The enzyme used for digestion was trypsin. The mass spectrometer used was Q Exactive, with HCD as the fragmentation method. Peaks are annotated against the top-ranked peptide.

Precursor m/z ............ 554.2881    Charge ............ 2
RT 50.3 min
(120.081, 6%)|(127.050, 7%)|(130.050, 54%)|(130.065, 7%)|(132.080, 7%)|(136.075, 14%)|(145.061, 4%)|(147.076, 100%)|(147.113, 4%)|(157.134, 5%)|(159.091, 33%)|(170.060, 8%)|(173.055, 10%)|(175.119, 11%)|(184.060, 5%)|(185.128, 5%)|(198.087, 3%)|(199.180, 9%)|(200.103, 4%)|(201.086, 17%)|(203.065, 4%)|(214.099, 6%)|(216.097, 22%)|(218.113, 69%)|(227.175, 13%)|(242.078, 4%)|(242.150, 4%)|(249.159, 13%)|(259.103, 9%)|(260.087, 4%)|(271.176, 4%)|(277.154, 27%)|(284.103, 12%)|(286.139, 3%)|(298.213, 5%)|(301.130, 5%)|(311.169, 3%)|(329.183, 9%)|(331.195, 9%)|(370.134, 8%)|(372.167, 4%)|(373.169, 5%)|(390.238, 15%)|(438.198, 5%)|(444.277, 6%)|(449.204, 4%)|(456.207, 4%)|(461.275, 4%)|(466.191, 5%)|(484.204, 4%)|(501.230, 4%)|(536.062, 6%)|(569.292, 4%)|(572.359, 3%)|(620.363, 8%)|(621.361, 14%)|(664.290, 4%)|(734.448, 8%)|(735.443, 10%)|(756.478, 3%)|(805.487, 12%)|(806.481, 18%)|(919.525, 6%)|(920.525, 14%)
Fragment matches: {"130.05": "y1-NH3", "136.08": "immonium Y", "145.06": "a2", "147.08": "y1", "157.13": "internal LA-CO", "173.06": "b2", "185.13": "internal LA", "198.09": "internal SQ-H2O", "199.18": "internal LL-CO", "200.10": "y2-H2O", "201.09": "y2-NH3", "203.07": "internal DS", "216.10": "internal SQ", "218.11": "y2", "227.18": "internal LL", "242.08": "b3-H2O", "242.15": "internal QL", "249.16": "internal LY-CO", "260.09": "b3", "277.15": "internal LY", "298.21": "internal LLA", "311.17": "internal SQL-H2O", "329.18": "internal SQL", "331.20": "y3", "370.13": "b4-H2O", "390.24": "internal LYL", "444.28": "y4", "461.28": "internal YLLA", "484.20": "b5-NH3", "501.23": "b5", "664.29": "b6"}
Hits:
- GDSQLYLLAQ 0.99
Mods: none
Molecular formula: C49H78N12O17
Precursor mass error: +0.8 ppm
Explained intensity: 64%
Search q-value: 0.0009
Measured neutral mass: 1106.562 Da
Order not shown by the fragments: G1-D2, Q4-L5